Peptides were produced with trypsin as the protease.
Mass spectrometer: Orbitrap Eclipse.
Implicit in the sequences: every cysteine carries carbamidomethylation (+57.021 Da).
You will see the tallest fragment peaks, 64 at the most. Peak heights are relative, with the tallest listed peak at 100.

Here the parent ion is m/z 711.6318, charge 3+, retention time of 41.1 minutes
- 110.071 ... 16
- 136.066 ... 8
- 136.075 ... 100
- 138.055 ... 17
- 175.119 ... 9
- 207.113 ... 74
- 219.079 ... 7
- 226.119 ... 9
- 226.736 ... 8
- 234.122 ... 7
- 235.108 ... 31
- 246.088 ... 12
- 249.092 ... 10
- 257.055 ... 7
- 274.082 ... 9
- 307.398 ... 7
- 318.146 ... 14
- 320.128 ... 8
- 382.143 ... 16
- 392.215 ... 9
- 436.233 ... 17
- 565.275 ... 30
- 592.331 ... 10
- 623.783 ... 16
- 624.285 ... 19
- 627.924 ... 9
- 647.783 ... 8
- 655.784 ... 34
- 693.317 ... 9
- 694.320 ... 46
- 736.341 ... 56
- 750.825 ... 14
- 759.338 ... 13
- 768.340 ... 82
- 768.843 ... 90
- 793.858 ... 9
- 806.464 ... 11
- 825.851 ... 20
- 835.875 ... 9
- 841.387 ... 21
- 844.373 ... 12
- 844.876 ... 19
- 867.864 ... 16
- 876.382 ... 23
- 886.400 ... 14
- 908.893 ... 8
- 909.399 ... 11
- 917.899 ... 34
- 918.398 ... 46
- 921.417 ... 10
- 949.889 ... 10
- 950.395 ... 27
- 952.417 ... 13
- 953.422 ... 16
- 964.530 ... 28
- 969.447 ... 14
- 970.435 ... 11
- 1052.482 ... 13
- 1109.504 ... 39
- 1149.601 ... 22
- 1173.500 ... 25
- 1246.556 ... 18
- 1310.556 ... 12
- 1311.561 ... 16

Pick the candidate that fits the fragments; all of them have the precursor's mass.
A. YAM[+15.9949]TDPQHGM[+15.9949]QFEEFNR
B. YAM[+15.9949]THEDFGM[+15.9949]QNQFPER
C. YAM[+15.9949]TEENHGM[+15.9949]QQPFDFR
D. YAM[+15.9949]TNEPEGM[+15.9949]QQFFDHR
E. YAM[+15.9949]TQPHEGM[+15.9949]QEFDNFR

Pick A, YAM[+15.9949]TDPQHGM[+15.9949]QFEEFNR. Matched b and y ions by option: 15 for A, 6 for B, 6 for C, 9 for D and 7 for E.

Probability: 0.99
Assignments: 110.07 [immonium H], 136.08 [immonium Y], 175.12 [y_1], 207.11 [a_2], 219.08 [int. AM[+15.9949]], 226.12 [int. PQ], 235.11 [b_2], 249.09 [int. M[+15.9949]T], 318.15 [b_3-CH4SO], 320.13 [int. AM[+15.9949]T], 382.14 [b_3], 436.23 [y_3], 565.28 [y_4], 623.78 [y_10-CH4SO^2+], 624.29 [y_10-CH4SO^2+ isotope], 655.78 [y_10^2+], 694.32 [y_5], 736.34 [y_12-CH4SO^2+], 759.34 [y_12-H2O^2+], 768.34 [y_12^2+], 768.84 [y_12^2+ isotope], 793.86 [y_13-CH4SO^2+], 825.85 [y_13^2+], 841.39 [y_6], 844.37 [y_14-CH4SO^2+], 844.88 [y_14-CH4SO^2+ isotope], 867.86 [y_14-NH3^2+], 876.38 [y_14^2+], 917.90 [y_15-CH4SO^2+], 918.40 [y_15-CH4SO^2+ isotope], 949.89 [y_15^2+], 952.42 [y_7-NH3], 969.45 [y_7], 1052.48 [y_8-CH4SO], 1109.50 [y_9-CH4SO], 1173.50 [y_9], 1246.56 [y_10-CH4SO], 1310.56 [y_10], 1311.56 [y_10 isotope]